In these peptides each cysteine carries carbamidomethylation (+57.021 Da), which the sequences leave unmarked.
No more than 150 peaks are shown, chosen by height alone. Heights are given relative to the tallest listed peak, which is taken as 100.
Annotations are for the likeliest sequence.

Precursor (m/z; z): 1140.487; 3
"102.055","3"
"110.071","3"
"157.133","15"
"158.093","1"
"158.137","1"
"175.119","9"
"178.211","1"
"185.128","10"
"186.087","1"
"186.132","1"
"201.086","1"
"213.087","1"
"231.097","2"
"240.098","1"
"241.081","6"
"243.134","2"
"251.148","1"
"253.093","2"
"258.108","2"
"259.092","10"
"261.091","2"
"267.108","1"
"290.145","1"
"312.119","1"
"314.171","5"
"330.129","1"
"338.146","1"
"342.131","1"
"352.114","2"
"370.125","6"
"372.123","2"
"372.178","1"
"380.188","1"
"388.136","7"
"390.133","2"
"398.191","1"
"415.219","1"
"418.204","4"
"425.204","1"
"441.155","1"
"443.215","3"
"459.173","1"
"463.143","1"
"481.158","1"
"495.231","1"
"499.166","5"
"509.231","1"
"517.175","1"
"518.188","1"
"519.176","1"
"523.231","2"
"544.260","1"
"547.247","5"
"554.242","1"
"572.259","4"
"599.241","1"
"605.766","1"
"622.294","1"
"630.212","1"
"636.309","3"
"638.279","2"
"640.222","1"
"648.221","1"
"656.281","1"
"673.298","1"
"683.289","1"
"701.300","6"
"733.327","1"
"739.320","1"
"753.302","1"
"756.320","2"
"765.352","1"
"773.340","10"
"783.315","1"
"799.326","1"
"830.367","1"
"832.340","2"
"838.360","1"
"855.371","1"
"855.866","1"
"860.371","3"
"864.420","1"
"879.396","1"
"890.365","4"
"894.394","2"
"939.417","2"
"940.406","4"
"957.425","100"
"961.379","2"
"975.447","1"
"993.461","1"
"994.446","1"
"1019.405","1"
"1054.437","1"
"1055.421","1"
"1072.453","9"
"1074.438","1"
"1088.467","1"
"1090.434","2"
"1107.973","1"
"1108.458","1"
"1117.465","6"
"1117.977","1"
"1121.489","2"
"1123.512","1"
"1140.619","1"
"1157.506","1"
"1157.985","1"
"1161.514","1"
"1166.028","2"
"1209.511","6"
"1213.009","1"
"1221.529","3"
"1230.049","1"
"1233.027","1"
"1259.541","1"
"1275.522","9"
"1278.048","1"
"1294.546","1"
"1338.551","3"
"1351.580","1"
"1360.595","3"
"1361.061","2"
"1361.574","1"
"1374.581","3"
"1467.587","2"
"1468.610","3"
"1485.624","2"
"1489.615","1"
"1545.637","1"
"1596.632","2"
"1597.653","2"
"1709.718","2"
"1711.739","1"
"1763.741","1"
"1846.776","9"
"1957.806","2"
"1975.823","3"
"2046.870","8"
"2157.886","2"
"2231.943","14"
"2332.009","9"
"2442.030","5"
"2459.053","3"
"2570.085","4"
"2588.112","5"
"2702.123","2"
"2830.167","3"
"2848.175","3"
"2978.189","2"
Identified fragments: 175.119: y1, 290.145: y2, 418.204: y3, 547.247: y4, 773.340: y6, 860.371: y7, 957.425: y8, 1072.453: y9, 1209.511: y10, 1338.551: y11, 1467.587: y12, 1596.632: y13, 1709.718: y14, 855.371: y14^2, 1846.776: y15, 1975.823: y16, 2046.870: y17, 2231.943: y19, 2459.053: y21, 1230.049: y21^2, 2588.112: y22, 1294.546: y22^2, 2848.175: y24, 185.128: b2, 314.171: b3, 443.215: b4, 572.259: b5, 701.300: b6, 832.340: b7, 961.379: b8, 855.866: b15^2, 158.093: y1-NH3, 756.320: y6-NH3, 939.417: y8-H2O, 940.406: y8-NH3, 1054.437: y9-H2O, 1055.421: y9-NH3, 1957.806: y16-H2O, 2157.886: y18-NH3, 1107.973: y19-NH3^2, 1157.506: y20-NH3^2, 2442.030: y21-NH3, 1221.529: y21-NH3^2, 2570.085: y22-H2O, 2702.123: y23-NH3, 1351.580: y23-NH3^2, 2830.167: y24-H2O, 425.204: b4-H2O, 554.242: b5-H2O, 683.289: b6-H2O, 157.133: a2, 415.219: a4, 544.260: a5, 186.087: int(GQ), 201.086: int(AE), 213.087: int(DP), 231.097: int(EE-CO), 240.098: int(EQ-H2O), 241.081: int(EE-H2O), 243.134: int(LE), 251.148: int(HL), 253.093: int(HD), 258.108: int(EQ), 259.092: int(EE), 261.091: int(EM), 267.108: int(EH), 338.146: int(AEH), 370.125: int(EEE-H2O), 372.123: int(EEM-H2O), 372.178: int(LEE), 388.136: int(EEE), 390.133: int(EEM), 509.231: int(EHLE), 517.175: int(EEEE), 518.188: int(EMEQ), 519.176: int(EEEM), 102.055: E immonium, 110.071: H immonium, 158.137: a2 M+1, 186.132: b2 M+1
Ranking:
1) ALEEEEMEQVGQAEHLEEEHDPSPEEQDR	99%
Matched intensity: 76%
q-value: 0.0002
Order not shown by the fragments: A1-L2, Q9-V10, G11-Q12, P24-E25

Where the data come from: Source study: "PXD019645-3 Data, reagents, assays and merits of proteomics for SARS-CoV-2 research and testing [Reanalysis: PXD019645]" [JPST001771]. Sample conditions: material: cells. Protease for the digest: trypsin. The instrument was Orbitrap Fusion Lumos.